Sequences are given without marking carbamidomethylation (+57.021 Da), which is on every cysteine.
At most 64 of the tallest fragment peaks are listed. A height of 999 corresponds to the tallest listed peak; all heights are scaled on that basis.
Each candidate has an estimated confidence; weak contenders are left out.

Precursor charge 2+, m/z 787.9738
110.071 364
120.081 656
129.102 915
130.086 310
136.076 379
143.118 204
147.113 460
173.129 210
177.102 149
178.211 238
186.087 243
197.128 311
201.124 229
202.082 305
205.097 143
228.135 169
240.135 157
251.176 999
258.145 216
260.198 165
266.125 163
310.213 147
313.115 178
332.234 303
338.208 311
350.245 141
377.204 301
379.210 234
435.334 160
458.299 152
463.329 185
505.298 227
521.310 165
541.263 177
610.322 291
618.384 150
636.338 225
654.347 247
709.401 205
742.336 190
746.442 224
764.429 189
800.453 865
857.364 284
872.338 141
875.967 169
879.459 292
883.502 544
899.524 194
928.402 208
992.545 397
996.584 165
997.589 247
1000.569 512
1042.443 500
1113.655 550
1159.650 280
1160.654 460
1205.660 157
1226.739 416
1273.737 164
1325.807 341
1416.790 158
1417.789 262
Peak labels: none
Best candidate: unassigned

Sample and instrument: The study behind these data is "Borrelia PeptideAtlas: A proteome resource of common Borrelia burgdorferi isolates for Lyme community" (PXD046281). Material from Borreliella burgdorferi was analysed.